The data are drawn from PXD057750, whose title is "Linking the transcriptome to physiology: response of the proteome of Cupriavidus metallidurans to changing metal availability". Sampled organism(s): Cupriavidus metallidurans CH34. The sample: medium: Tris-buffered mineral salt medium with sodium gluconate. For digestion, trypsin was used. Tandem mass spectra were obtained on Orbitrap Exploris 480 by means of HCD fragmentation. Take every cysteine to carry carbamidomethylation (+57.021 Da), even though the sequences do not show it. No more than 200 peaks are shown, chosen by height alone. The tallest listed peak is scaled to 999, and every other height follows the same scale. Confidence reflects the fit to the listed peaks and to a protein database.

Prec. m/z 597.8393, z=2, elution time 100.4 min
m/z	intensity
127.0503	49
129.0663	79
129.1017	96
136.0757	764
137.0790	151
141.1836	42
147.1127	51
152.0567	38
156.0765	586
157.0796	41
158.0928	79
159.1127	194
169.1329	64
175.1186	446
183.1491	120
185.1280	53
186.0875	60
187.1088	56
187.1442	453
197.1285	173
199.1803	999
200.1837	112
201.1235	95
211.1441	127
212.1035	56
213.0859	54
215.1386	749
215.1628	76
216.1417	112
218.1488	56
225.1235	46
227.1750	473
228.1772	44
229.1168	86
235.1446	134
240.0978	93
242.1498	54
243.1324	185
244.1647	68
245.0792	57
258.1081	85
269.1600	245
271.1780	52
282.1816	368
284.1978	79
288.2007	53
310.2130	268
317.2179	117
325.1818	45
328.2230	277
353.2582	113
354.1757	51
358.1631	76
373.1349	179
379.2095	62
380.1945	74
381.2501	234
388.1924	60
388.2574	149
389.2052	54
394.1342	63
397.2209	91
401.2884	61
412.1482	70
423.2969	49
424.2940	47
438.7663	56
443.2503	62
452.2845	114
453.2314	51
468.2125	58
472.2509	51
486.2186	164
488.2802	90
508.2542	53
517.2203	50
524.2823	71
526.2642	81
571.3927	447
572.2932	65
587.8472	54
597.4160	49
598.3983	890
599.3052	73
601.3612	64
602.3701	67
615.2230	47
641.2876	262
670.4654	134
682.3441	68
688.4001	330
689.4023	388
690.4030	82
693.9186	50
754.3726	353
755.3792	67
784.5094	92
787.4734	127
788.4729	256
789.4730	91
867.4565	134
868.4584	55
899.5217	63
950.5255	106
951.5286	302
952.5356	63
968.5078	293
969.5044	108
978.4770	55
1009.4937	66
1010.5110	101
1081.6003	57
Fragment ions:
* 156.0765 = y1
* 157.0796 = y1 M+1
* 199.1803 = a2
* 200.1837 = a2 M+1
* 227.1750 = b2
* 228.1772 = b2 M+1
* 269.1600 = y2
* 310.2130 = b3-H2O
* 328.2230 = b3
* 358.1631 = int. LDE
* 373.1349 = int. DEQ
* 379.2095 = y3-H2O
* 380.1945 = y3-NH3
* 397.2209 = y3
* 423.2969 = b4-H2O
* 443.2503 = int. TLLD
* 486.2186 = int. LDEQ
* 508.2542 = y4-H2O
* 526.2642 = y4
* 641.2876 = y5
* 754.3726 = y6
* 755.3792 = y6 M+1
* 867.4565 = y7
* 868.4584 = y7 M+1
* 968.5078 = y8
* 969.5044 = y8 M+1
Shortlist:
- ILTLLDEQLH (0.99)
Mods: none; Share of listed intensity explained: 31%; Bonds covered: 8 of 9; Protein: Lipoprotein (Rmet_1069, Q1LPH1); Location: 404-413; Order not shown by the fragments: none